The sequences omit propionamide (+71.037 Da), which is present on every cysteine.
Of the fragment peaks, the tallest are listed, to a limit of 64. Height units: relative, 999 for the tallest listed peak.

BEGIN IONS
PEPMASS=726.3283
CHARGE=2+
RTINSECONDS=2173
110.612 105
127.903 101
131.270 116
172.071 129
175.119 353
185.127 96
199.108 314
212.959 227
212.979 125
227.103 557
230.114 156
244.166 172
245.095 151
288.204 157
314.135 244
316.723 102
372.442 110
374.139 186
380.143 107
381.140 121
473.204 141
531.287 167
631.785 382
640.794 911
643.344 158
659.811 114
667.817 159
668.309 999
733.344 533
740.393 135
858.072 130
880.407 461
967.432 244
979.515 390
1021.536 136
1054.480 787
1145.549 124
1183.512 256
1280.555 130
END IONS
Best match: GNPESSFSDENLR (0.90)
Elemental formula: C59H90N18O25
Precursor mass error: +6.6 ppm
Bonds covered: 9 of 12
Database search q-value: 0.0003
Neutral mass: 1450.642 Da
What each peak is: 172.071 b2+ | 175.119 y1+ | 199.108 internal PE-CO | 227.103 internal PE | 288.204 y2+ | 314.135 internal PES | 381.140 b4-NH3+ | 531.287 y4+ | 631.785 y11-H2O++ | 640.794 y11++ | 733.344 y6+ | 880.407 y7+ | 967.432 y8+ | 1054.480 y9+ | 1183.512 y10+ | 1280.555 y11+

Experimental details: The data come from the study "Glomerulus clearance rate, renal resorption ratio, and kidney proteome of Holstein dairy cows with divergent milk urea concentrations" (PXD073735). Taxonomy: Bos taurus. Sample conditions: strain: German Holstein; material: kidney cortex and medulla; medium: total mixed ration, 15% crude protein. Protease for the digest: trypsin. Spectrometer: Q Exactive HF.